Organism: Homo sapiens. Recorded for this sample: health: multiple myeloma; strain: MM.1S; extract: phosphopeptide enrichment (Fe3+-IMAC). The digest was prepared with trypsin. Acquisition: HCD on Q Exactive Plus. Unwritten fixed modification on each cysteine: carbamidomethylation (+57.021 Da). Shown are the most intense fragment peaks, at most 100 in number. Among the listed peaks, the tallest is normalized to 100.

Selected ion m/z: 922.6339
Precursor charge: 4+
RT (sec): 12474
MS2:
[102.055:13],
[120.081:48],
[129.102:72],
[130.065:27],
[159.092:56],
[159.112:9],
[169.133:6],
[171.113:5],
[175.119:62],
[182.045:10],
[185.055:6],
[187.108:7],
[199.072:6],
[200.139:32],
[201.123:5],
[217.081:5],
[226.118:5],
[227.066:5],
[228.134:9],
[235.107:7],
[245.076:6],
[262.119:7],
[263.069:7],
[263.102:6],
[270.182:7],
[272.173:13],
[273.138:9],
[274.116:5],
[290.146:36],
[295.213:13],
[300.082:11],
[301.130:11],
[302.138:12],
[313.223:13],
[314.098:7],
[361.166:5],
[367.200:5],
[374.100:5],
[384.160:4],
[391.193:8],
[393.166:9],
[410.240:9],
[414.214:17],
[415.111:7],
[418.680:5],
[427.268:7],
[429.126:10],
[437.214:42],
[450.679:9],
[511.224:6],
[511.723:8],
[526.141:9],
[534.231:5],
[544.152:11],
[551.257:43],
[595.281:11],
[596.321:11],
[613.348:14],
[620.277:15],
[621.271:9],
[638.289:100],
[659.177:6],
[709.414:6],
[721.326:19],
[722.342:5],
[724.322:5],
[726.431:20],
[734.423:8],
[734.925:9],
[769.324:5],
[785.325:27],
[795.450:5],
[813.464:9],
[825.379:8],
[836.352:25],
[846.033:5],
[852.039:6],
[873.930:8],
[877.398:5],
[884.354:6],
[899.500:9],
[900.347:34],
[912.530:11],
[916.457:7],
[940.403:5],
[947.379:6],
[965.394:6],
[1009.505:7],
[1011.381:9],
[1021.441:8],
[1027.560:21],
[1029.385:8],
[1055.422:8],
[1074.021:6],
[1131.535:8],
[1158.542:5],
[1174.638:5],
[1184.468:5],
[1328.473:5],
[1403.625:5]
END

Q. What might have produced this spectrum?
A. AKLNWLSVDFNNWKDWEDDS(ph)DEDM(ox)SNFDR
Assignment confidence: almost certain, 98%
Could also be: n/a

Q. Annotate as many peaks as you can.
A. y5 at 638.29, y1 at 175.12, imm W at 159.09, imm F at 120.08, y4 at 551.26, y3 at 437.21, y2 at 290.15, y7 at 900.35, b2 at 200.14, y6 at 785.33, y7-CH4SO at 836.35, b9 at 1027.56, b6 at 726.43, y6-CH4SO at 721.33, int LNW at 414.21, y5-H2O at 620.28, b5 at 613.35, imm E at 102.06, b3 at 313.22, b3-H2O at 295.21, int NW at 301.13, b5-NH3 at 596.32, b8 at 912.53, int LN at 228.13, b7 at 813.46, y6(2+) at 393.17, b4-NH3 at 410.24, y7(2+) at 450.68, y8-H2O at 1011.38, int SV-CO at 159.11, b18(2+) at 1131.54, y8 at 1029.39, b15(2+) at 916.46, int DM(ox) at 263.07, b4 at 427.27, int DF-CO at 235.11, b16(2+) at 1009.51, int FN at 262.12, int SV at 187.11, b17(2+) at 1074.02, int ED at 245.08, y8-CH4SO at 965.39, int DF at 263.10, y4-NH3 at 534.23, int ED-CO at 217.08, y6-CH4SO(2+) at 361.17, y7-CH4SO(2+) at 418.68, y11-H3PO4 at 1328.47, int LS at 201.12, int ED-H2O at 227.07, b7-H2O at 795.45, y6-H2O(2+) at 384.16

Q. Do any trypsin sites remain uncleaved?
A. Count: 2. Location: after K2 and K14.

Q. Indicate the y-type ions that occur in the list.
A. y1, y2, y3, y4, y5, y6, y7 and y8.

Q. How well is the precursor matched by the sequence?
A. Compared with the calculated m/z (922.6306), the error amounts to +3.6 ppm.